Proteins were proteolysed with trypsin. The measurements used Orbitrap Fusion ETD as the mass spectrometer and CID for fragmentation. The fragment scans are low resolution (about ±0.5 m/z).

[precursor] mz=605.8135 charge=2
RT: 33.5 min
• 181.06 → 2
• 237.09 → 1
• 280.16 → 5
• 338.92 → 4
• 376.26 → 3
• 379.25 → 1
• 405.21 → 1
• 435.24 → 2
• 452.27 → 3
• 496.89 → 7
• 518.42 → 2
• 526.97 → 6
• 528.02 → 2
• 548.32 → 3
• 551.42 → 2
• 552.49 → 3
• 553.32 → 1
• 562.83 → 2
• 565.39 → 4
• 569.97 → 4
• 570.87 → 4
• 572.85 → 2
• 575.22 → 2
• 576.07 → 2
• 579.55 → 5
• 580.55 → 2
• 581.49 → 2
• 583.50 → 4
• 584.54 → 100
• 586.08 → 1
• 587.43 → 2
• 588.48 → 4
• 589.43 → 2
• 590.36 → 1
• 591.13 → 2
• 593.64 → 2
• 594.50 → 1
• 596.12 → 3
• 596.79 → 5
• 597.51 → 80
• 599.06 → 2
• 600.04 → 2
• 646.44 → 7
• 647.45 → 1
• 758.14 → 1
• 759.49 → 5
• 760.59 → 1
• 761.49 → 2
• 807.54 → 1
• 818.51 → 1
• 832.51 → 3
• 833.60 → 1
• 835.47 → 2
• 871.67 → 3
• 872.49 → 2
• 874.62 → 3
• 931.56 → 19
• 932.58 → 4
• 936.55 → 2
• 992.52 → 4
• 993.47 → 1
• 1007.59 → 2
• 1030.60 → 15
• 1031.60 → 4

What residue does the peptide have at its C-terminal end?
That is lysine (K).

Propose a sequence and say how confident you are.
(+43.01)-HVGDLGNVTAGK 0.85

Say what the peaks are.
931.56: y10
1030.60: y11
646.44: y7
759.49: y8
280.16: b2
932.58: y10+i
1031.60: y11+i
565.39: b5
452.27: b4
376.26: y4
874.62: y9
548.32: b5-NH3
435.24: b4-NH3
760.59: y8+i
647.45: y7+i